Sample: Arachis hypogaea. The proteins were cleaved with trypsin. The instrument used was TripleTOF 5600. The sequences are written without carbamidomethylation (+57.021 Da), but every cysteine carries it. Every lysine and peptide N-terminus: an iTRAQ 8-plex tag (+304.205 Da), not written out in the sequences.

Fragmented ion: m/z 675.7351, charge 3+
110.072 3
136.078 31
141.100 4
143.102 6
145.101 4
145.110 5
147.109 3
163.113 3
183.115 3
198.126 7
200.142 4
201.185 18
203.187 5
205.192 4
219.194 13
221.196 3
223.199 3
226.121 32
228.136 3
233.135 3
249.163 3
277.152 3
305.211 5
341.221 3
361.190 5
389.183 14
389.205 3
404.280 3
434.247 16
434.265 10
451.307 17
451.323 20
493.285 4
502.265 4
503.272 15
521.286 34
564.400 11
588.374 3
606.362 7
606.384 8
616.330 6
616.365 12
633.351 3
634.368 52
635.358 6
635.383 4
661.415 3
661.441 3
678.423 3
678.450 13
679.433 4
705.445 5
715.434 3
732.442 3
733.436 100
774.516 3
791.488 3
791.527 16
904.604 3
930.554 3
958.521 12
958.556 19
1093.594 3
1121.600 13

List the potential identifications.
#1 ESIVPQYILNLK, probability 99%

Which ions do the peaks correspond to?
y1: 451.323
y2: 564.400
y3: 678.450
y4: 791.527
y5: 904.604
b1: 434.247
b2: 521.286
b3: 634.368
b4: 733.436
b6: 958.556
b7: 1121.600
y3-NH3: 661.415
y4-NH3: 774.516
b2-H2O: 503.272
b3-H2O: 616.365
b4-H2O: 715.434
a2: 493.285
a3: 606.384
a4: 705.445
a6: 930.554
internal LN: 228.136
internal YI: 277.152
internal PQY: 389.183
internal PQYI: 502.265
Imm-Y: 136.078
tag ion: 305.211